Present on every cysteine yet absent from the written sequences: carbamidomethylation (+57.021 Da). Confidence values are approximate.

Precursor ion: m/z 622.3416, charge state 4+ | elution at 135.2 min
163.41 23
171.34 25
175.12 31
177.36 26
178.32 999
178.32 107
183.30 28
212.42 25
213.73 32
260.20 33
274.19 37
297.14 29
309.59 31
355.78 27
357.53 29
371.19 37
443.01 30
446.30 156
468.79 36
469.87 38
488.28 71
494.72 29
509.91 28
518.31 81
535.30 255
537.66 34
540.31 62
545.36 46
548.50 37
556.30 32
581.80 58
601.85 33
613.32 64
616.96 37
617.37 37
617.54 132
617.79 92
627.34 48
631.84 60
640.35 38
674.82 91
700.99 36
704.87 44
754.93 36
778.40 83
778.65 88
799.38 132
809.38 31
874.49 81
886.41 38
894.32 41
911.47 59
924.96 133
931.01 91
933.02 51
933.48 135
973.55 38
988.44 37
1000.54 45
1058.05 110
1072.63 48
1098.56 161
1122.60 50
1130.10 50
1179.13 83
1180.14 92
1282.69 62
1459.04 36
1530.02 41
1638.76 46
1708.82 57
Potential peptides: {"LNKDVPIADIEGLISQHNPWVK": 0.90}
Modified residues: none
Chemical formula: C113H180N30O33
Theoretical neutral mass: 2485.3329 Da
Precursor mass error: +1.8 ppm
Bonds covered: 9 of 21
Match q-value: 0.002
Measured neutral mass: 2485.337 Da
Residues whose order the peaks leave open: L1-N2, V5-I10, S15-H17, N18-V21
Fragment matches: 1058.05 is z19++; 931.01 is c17++; 1179.13 is c21++; 488.28 is c4+; 540.31 is b10++; 1282.69 is c12+; 631.84 is z11++; 1130.10 is y20++; 627.34 is z5+; 1000.54 is z18++; 754.93 is c14++

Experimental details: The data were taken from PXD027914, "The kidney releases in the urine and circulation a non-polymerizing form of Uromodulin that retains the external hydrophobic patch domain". Experimental condition: organism: Homo sapiens; method: Orbitrap Fusion Lumos, trypsin digest, EThcD. Enzyme used for proteolysis: trypsin. Tandem mass spectra were obtained by EThcD.